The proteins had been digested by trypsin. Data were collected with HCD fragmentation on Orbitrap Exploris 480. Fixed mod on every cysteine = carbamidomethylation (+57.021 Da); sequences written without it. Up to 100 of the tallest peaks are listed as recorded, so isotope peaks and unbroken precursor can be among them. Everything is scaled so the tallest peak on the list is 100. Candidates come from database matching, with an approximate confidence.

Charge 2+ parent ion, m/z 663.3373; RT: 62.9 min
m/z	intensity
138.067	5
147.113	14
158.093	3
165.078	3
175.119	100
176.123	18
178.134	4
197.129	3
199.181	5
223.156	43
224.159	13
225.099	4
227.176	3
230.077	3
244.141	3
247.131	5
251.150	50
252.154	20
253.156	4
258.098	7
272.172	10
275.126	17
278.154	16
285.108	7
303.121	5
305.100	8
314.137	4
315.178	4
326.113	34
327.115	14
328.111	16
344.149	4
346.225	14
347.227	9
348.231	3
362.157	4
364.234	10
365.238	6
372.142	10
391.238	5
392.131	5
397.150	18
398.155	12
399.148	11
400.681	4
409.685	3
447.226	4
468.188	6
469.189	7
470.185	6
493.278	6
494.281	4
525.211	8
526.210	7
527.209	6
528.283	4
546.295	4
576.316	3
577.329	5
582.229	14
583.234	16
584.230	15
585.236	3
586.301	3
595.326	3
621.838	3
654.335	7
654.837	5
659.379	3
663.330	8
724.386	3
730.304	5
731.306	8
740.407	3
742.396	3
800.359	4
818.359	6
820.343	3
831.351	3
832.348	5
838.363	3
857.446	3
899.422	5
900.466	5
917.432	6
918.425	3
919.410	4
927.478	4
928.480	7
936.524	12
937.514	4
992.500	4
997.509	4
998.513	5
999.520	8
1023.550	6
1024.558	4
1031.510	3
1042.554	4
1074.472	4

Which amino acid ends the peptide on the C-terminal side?
K = lysine.

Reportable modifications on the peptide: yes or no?
Yes; formylation on the N-terminus.

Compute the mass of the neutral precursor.
First m/z − 1.00728, then × 2: 1324.660 Da.

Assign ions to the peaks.
138.067: a1+, 147.113: y1+, 275.126: a2+, 278.154: y2+, 285.108: b2-H2O+, 303.121: b2+, 362.157: a3+, 372.142: b3-H2O+, 391.238: y3+, 409.685: b7-H2O++, 469.189: b4-H2O+, 654.335: precursor-H2O++, 654.837: precursor-H2O++ iso1, 740.407: y6+, 818.359: b7-H2O+, 917.432: b8-H2O+, 936.524: y8+, 1023.550: y9+, 1024.558: y9+ iso1

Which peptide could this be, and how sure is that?
[Formyl]-HHSPVYSVIMK
ID confidence: 85%
Other candidates: none

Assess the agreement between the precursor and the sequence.
We calculate m/z 663.3372, so the error is +0.2 ppm.